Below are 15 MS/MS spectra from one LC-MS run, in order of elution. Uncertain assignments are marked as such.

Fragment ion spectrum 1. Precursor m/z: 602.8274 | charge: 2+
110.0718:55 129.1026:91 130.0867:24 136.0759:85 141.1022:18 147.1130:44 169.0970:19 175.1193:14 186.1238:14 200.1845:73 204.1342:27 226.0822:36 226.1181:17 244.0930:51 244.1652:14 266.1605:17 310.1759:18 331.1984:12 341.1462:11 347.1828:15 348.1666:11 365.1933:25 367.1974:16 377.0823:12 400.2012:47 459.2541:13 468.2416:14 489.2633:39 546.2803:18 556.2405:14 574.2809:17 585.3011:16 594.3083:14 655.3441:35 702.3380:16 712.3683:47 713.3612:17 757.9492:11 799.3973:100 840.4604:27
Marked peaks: y1-H2O 129.1026, immonium Y 136.0759, immonium H 110.0718, y1 147.1130, y7^2 489.2633, y5 655.3441, y6 840.4604, b3 365.1933, y1-NH3 130.0867, y8^2 546.2803, y2 310.1759, b3-H2O 347.1828, precursor-NH3^2 594.3083, b3-NH3 348.1666
Top candidate: LNHK[Carbamidomethyl]PFTYK
Match confidence: 0.55

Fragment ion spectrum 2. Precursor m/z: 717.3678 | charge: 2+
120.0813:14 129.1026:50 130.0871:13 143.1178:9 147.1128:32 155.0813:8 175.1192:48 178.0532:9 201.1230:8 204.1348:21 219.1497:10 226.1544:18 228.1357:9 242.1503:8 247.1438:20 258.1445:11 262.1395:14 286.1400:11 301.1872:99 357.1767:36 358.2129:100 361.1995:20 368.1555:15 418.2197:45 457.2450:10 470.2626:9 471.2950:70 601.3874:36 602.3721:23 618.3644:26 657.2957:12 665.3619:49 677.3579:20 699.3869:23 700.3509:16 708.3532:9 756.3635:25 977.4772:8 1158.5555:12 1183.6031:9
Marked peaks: y1-H2O 129.1026, y1 147.1128, b6 756.3635, y6 677.3579, immonium F 120.0813, y1-NH3 130.0871, b5 657.2957, b10 1158.5555, y2-NH3 258.1445, precursor-NH3^2 708.3532
Top candidate: NRQEEVPGTFQK via the M+1 peak
Match confidence: 0.75

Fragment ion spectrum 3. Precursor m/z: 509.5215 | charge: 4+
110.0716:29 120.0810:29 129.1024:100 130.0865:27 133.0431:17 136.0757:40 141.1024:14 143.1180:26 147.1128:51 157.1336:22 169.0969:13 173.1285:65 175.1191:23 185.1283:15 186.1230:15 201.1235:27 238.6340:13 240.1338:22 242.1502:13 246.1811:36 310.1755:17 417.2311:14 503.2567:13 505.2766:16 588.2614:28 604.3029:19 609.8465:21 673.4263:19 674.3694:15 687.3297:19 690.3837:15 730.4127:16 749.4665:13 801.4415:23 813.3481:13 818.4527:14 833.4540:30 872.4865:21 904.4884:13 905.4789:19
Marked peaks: a2 129.1024, y1 147.1128, y2 246.1811, immonium H 110.0716, y1-NH3 130.0865, y9 801.4415, PAA internal 240.1338, y10 872.4865, b7 687.3297, y8 730.4127, y11^2 505.2766, y15^2 674.3694, AAV internal 242.1502
Top candidate: VGKDTADPAAVHAAGAGLADVK via the M+1 peak
Match confidence: 0.90

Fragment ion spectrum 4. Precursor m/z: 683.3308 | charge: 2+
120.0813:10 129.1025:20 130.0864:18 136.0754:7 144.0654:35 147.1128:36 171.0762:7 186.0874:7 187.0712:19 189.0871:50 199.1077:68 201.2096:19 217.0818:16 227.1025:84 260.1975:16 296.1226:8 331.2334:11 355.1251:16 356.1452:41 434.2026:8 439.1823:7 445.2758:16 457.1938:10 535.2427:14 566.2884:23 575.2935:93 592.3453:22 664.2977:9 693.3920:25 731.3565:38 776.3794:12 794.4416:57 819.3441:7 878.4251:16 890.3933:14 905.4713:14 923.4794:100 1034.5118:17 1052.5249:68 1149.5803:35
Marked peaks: y7 731.3565, y1 147.1128, y1-H2O 129.1025, b2 187.0712, y1-NH3 130.0864, b4-H2O 355.1251, y8 878.4251, immonium F 120.0813
Top candidate: EGGELFPVDESGK via the M+2 peak
Match confidence: 0.85

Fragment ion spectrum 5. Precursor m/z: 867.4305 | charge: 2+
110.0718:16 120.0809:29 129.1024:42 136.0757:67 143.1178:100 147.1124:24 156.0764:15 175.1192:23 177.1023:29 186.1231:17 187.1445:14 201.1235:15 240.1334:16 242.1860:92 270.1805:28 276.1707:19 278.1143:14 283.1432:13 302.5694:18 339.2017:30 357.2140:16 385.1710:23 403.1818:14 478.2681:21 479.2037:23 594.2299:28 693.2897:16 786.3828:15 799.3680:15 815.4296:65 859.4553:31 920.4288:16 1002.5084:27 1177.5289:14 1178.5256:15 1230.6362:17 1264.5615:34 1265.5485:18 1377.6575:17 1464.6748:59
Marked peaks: a1 143.1178, a2 242.1860, y13 1464.6748, y11 1264.5615, b3-H2O 339.2017, y5 594.2299, b2 270.1805, y4 479.2037, y1 175.1192, b3 357.2140, y8 920.4288, SL internal 201.1235, y10 iso1 1178.5256, y10 1177.5289
Top candidate: [Carbamidomethyl]-LVSLSEQNLVDC[Carbamidomethyl]SGR
Match confidence: 0.60

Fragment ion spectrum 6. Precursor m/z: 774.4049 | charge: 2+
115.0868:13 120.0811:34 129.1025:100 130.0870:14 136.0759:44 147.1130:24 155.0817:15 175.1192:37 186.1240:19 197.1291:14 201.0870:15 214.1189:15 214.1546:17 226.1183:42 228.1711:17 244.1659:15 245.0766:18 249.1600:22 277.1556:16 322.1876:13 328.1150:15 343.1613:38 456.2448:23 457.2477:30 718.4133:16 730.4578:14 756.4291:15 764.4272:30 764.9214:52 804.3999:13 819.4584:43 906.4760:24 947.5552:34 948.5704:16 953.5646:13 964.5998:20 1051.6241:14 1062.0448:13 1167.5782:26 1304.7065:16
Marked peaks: y1-H2O 129.1025, y1 147.1130, y8 906.4760, b2 201.0870, y1-NH3 130.0870
Top candidate: EAVNNLTSTVEELK via the M+1 peak
Match confidence: 0.55

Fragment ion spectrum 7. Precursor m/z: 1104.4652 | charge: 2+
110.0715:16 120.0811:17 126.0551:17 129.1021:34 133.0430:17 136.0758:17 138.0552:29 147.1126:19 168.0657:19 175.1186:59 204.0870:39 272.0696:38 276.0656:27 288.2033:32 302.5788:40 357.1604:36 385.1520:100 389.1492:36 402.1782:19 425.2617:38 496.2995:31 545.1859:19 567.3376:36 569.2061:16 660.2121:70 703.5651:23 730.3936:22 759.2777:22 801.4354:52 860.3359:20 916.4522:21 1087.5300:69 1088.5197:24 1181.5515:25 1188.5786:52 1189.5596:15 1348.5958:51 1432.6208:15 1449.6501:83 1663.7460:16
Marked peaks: b3 385.1520, y13 1449.6501, b5 660.2121, y10 1087.5300, y1 175.1186, y11 1188.5786, y7 801.4354, y12 1348.5958, y3 425.2617, b2 272.0696, LC[Carbamidomethyl]D internal 389.1492, y5 567.3376, a3 357.1604, y2 288.2033, y4 496.2995, C[Carbamidomethyl]D internal 276.0656, b6 759.2777, y6 730.3936, y8 916.4522, b7 860.3359, b4 545.1859, a1 133.0430, immonium Y 136.0758, y15 1663.7460, immonium H 110.0715, y13-NH3 1432.6208
Top candidate: C[Carbamidomethyl]Q[Ammonia-loss]LC[Carbamidomethyl]DVTC[Carbamidomethyl]TGNDAYAAHIR
Match confidence: 0.75

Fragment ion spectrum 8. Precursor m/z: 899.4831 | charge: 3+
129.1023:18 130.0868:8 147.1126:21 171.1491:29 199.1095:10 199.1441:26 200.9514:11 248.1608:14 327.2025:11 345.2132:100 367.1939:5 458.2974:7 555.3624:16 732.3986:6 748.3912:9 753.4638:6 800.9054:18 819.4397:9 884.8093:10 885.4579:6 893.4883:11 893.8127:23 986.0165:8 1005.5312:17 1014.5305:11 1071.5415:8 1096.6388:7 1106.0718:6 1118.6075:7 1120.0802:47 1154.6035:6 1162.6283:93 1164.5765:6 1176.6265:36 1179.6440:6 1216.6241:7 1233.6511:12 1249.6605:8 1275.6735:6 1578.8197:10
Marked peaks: y3 345.2132, b12-NH3 1162.6283, b23^2 1120.0802, b24^2 1176.6265, a2 171.1491, b2 199.1441, precursor-NH3^3 893.8127, y1 147.1126, b16^2 800.9054, y1-H2O 129.1023, b21-H2O^2 1005.5312, b5 555.3624, y2 248.1608, y12 1233.6511, b21^2 1014.5305, precursor-H2O^3 893.4883, y3-H2O 327.2025, PT internal 199.1095, y22^2 1071.5415, b20^2 986.0165, y25^2 1249.6605, y1-NH3 130.0868, y4 458.2974, y12-NH3 1216.6241, y11 1096.6388, b12 1179.6440, b15^2 732.3986, b26^2 1275.6735, b7 753.4638
Top candidate: VVISRPTGPSGQGNLDISVAGPNIPTK, carrying a sodium ion in place of a proton (+21.982 Da) at an undetermined site
Match confidence: 0.40

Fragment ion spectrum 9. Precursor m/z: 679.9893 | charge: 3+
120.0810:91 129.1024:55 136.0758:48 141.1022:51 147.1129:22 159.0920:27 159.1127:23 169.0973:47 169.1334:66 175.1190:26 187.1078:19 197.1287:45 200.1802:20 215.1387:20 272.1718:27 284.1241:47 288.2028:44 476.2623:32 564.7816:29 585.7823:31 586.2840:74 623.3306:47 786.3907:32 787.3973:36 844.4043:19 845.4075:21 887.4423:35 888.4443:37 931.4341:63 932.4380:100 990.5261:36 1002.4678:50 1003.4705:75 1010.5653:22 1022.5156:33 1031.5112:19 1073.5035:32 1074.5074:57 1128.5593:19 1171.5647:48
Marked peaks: immonium F 120.0810, y1-H2O 129.1024, immonium Y 136.0758, y9 1022.5156, y1 147.1129
Top candidate: YSYETGNSITAEEQGFLK via the M+1 peak
Match confidence: 0.60
Not ruled out: VSPAGGTHFYTDQAC[Carbamidomethyl]ANIK via the M+1 peak, 0.10

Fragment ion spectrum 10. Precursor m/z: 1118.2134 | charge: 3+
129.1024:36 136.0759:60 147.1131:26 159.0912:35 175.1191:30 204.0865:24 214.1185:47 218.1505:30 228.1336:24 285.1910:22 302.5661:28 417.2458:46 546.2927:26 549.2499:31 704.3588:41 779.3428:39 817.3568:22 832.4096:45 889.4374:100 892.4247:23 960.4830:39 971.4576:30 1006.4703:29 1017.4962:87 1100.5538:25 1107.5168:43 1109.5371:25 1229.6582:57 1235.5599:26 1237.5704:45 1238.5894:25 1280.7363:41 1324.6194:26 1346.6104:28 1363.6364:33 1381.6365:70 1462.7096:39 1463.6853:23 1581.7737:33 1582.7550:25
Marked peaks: y10 889.4374, y12 1017.4962, y16 1381.6365, immonium Y 136.0759, b3 214.1185, y4 417.2458, y14 1237.5704, y7 704.3588, y11 960.4830, y1-H2O 129.1024, y16-H2O 1363.6364, y18 1581.7737, b11-NH3 971.4576, y2 218.1505, y5 546.2927, y1 147.1131, y15 1324.6194, b17-H2O 1582.7550, NL internal 228.1336
Top candidate: AAAVSNNGFGVGEANLQGLSLGSGYGAGGASAEAQAK via the M+1 peak
Match confidence: 0.85

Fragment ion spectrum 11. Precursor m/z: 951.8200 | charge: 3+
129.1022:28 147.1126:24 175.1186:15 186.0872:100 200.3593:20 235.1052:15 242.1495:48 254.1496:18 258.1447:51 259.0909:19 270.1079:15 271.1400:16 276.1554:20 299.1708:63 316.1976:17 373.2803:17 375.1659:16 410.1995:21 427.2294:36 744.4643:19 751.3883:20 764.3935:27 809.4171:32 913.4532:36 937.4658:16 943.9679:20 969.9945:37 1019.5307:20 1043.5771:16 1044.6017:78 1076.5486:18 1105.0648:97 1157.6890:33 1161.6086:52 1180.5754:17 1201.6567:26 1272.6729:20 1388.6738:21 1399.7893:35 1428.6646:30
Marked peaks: y2-H2O 258.1447, y1-H2O 129.1022, y1 147.1126, y2 276.1554
Top candidate: IFFRGEGDQ[Deamidated]QPDVEPGDVIIILHEK via the M+1 peak
Match confidence: 0.25
Not ruled out: IFFRGEGDQQ[Deamidated]PDVEPGDVIIILHEK via the M+1 peak, 0.15

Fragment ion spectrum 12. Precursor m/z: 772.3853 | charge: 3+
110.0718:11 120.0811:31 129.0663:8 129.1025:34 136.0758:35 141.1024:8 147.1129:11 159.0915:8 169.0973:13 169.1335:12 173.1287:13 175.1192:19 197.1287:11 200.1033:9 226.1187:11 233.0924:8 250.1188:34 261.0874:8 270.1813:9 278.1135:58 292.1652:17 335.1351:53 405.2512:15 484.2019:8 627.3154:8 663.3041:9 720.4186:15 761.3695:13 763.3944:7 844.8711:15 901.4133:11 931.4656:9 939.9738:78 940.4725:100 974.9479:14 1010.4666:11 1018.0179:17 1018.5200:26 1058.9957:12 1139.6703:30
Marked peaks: y15^2 iso1 940.4725, y15^2 939.9738, b2 278.1135, b3 335.1351, immonium Y 136.0758, a2 250.1188, immonium F 120.0811, y17^2 iso1 1018.5200, y1 175.1192, y17^2 1018.0179, y5 720.4186, VP-CO internal 169.1335, PQ internal 226.1187, VP internal 197.1287, y15-NH3^2 931.4656, b2-NH3 261.0874, PQEE internal 484.2019
Top candidate: NYGVPQEEIFQTADLFERR via the M+3 peak
Match confidence: 0.90

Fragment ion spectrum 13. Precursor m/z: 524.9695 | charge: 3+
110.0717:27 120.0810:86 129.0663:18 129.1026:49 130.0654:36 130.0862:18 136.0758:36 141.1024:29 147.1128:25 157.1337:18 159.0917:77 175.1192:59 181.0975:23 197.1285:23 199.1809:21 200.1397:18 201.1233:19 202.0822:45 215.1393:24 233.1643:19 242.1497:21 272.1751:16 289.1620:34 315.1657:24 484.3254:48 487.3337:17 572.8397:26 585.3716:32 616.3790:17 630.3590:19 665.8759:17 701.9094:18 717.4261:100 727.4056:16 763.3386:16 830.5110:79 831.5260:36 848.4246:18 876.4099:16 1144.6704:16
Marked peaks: y6 717.4261, y7 830.5110, immonium W 159.0917, y1 175.1192, y10^2 572.8397, SNI internal 315.1657, b3 242.1497, b2 129.0663, y4 487.3337, y11^2 665.8759, y5 616.3790, y10 1144.6704
Top candidate: GALWSNIITEIAKR via the M+1 peak
Match confidence: 0.99

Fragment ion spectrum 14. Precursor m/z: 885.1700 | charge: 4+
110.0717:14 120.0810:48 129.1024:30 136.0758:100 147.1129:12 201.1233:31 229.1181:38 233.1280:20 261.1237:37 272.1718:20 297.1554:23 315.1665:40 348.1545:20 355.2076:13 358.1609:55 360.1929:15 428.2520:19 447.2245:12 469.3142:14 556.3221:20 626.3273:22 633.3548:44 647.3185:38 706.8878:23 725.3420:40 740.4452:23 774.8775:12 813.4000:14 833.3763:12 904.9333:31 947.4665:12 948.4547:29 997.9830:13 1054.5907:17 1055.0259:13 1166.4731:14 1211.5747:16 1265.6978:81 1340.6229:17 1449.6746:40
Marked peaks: immonium Y 136.0758, immonium F 120.0810, y12 1449.6746, y12^2 725.3420, y15^2 904.9333, y2-NH3 201.1233, y1-H2O 129.1024, y16^2 948.4547, SPY internal 348.1545, PYV internal 360.1929, immonium H 110.0717, b10 1166.4731, y3 355.2076, y17^2 997.9830, y1 147.1129, VSPY internal 447.2245, y13^2 774.8775
Top candidate: GTYGGYEYQFYVIVSPYVPYKGQENYDHAK via the M+2 peak
Match confidence: 0.90

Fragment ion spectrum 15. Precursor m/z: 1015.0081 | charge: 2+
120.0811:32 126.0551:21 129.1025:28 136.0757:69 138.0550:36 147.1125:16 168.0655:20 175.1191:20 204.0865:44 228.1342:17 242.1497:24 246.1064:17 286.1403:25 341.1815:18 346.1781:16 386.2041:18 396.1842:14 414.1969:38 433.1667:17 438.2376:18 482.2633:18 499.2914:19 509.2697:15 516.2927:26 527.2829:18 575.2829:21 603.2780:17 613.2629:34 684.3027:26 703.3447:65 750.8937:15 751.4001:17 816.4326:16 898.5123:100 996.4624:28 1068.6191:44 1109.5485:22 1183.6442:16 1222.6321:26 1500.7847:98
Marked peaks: immonium Y 136.0757, immonium F 120.0811, y8 996.4624, y1-H2O 129.1025, y10 1222.6321, y9 1109.5485, b4-H2O 341.1815, b3 246.1064, b6-H2O 603.2780, y1 147.1125, y4 509.2697
Top candidate: SGTIFDSVLITDD[Carbamidomethyl]VQYAK
Match confidence: 0.20
Not ruled out: SGTIFDSVLITD[Carbamidomethyl]DVQYAK, 0.20

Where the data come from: In terms of species, the sample is from Tenebrio molitor. The study profiles the proteomes of adult yellow mealworm gonads to follow reproductive ageing. Ovaries and testes were taken from one eclosion cohort at 1, 20 and 50 days after eclosion: newly emerged adults, peak oviposition and post-peak. Sample details: material: ovary; time: 1 days post-eclosion. Protease: trypsin. Precursors were fragmented using HCD; instrument: Q Exactive HF.